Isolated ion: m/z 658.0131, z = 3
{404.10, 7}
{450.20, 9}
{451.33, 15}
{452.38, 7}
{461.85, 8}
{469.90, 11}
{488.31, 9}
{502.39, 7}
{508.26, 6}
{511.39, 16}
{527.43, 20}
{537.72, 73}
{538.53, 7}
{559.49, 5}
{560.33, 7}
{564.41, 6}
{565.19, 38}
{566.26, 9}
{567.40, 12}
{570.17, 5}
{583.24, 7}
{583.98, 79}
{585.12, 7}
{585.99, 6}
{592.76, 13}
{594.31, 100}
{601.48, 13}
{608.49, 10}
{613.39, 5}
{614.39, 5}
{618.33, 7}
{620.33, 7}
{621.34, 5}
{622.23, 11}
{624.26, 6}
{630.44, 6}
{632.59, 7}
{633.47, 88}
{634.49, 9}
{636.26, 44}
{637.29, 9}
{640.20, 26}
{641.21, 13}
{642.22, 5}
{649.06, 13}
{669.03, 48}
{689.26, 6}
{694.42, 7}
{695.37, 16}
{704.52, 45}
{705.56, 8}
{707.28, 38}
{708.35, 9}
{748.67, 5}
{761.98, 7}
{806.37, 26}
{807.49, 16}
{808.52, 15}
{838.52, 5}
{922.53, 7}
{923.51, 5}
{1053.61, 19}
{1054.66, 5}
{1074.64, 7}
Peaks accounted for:
450.20 → y3
565.19 → y4
636.26 → y5
707.28 → y6
806.37 → y7
583.24 → y10(2+)
640.20 → y11(2+)
694.42 → b3
469.90 → b5(2+)
1053.61 → b6
527.43 → b6(2+)
583.98 → b7(2+)
633.47 → b8(2+)
669.03 → b9(2+)
704.52 → b10(2+)
761.98 → b11(2+)
618.33 → y5-18
689.26 → y6-18
451.33 → y8-18(2+)
695.37 → b10-18(2+)
566.26 → y4+i
637.29 → y5+i
708.35 → y6+i
1054.66 → b6+i
Top hit: (tmtpro)-YILLMDIVAADDC(cam)R
Confidence: 0.99
Other candidates: -
Elemental formula: C80[13C]7H143N19[15N]2O26S2
Theoretical neutral mass: 1971.0130 Da
Mass error: +2.3 ppm
Explained intensity: 55%
Cleavages seen: 9 of 13
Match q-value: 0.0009
From protein: T-box transcription factor TBX2 (TBX2, Q13207)
Location: 151-164
Protein's organism: Homo sapiens
Observed mass: 1971.017 Da

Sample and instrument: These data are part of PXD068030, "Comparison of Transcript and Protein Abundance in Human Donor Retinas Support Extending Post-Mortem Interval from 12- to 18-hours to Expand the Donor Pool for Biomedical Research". Origin (species): Homo sapiens. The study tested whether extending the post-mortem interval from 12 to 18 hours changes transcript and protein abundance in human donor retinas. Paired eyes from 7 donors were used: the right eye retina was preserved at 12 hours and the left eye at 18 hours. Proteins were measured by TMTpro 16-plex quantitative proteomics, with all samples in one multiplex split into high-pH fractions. Recorded for this sample: material: retina (macular punch inferior to fovea); mixed in multiplex: post-mortem interval 12 h and 18 h, 7 donors; fraction: high pH fraction 30% acetonitrile. Enzyme: trypsin. Acquired on Orbitrap Eclipse with CID. Fragments were measured at unit resolution, so match them within 0.5 m/z.